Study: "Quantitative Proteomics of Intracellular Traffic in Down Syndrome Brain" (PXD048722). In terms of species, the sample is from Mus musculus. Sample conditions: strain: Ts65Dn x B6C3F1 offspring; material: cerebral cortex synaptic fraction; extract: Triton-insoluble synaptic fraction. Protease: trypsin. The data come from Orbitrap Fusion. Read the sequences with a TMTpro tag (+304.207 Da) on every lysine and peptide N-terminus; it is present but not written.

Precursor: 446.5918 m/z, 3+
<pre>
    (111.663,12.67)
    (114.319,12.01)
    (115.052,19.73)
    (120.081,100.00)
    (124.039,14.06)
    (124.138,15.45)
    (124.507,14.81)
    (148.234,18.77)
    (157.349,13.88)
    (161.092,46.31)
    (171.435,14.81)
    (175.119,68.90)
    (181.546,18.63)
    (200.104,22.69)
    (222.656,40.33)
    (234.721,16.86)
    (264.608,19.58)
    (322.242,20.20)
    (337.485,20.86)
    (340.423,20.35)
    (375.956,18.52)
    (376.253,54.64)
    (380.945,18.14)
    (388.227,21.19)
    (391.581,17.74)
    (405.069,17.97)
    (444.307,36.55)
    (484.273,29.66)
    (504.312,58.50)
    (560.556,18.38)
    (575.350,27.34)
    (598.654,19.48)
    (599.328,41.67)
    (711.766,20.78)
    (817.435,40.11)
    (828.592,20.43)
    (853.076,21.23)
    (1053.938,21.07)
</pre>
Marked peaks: 175.119 is y1, 444.307 is y3, 222.656 is y3++, 376.253 is b1, 504.312 is b2, 575.350 is b3, 599.328 is y5-NH3, 817.435 is y7-NH3, 200.104 is internal QA, 120.081 is F immonium
Peptide call: AQAFGDRIR
Confidence: probable, 95%
Modifications: only the fixed ones; Chemical formula: C52[13C]7H97N17[15N]2O16; Precursor error: -0.0 ppm; Intensity explained: 47%; Bonds covered: 5 of 8; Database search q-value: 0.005; Protein match: Apolipoprotein E (Apoe, P08226); Organism: Mus musculus; Precursor neutral mass: 1336.754 Da